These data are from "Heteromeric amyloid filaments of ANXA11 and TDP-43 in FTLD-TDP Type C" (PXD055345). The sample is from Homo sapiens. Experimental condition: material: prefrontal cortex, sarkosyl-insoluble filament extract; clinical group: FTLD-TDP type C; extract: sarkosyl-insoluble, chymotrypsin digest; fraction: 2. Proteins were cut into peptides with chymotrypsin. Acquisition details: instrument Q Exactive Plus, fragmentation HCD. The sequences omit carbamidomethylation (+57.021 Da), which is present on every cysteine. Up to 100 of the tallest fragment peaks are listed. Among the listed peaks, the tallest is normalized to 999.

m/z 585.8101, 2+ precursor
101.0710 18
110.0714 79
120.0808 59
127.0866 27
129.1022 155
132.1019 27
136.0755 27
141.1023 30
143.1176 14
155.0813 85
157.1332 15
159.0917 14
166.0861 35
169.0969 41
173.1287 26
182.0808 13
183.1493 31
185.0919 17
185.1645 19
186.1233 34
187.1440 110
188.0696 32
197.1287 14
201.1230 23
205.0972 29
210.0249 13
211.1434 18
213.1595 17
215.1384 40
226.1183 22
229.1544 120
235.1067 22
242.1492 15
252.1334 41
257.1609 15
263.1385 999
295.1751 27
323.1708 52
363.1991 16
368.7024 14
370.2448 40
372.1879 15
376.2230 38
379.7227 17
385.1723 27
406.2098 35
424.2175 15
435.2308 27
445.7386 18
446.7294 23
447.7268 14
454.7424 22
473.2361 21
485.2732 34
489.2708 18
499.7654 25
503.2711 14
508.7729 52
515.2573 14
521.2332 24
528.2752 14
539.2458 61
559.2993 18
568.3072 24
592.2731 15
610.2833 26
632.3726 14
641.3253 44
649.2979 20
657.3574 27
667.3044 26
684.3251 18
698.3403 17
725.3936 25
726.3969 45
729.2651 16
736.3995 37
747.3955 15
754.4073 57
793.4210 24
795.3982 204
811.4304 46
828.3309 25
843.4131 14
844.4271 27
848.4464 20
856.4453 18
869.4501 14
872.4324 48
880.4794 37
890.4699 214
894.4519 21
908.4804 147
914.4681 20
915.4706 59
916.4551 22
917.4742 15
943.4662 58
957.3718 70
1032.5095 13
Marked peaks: 263.1385: y2, 890.4699: b10-H2O, 795.3982: b9, 908.4804: b10, 155.0813: b2, 539.2458: b6, 120.0808: Imm-F, 323.1708: b4, 508.7729: y10^2+, 252.1334: b3, 169.0969: int PA, 370.2448: int AGKI, 376.2230: y3, 166.0861: y1, 406.2098: b5-H2O, 186.1233: int GK, 183.1493: int IP-CO, 141.1023: int PA-CO, 295.1751: a4, 385.1723: int PATD, 127.0866: a2, 610.2833: b7, 667.3044: b8, 499.7654: y10-H2O^2+, 521.2332: b6-H2O, 226.1183: int GPA, 454.7424: b10^2+, 848.4464: y8, 649.2979: b8-H2O, 445.7386: b10-H2O^2+, 211.1434: int IP, 257.1609: int AGK, 747.3955: y7, 372.1879: int DAGK, 424.2175: b5, 592.2731: b7-H2O, 632.3726: y6, 503.2711: b11^2+, 528.2752: y11-H2O^2+
Candidate sequences:
1) PGPATDAGKIPF 99%
Elemental formula: C54H83N13O16; Bond coverage: 10 of 11; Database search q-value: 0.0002; Protein: Stearoyl-CoA desaturase 5 (SCD5, Q86SK9); Residues: 2-13; Organism: Homo sapiens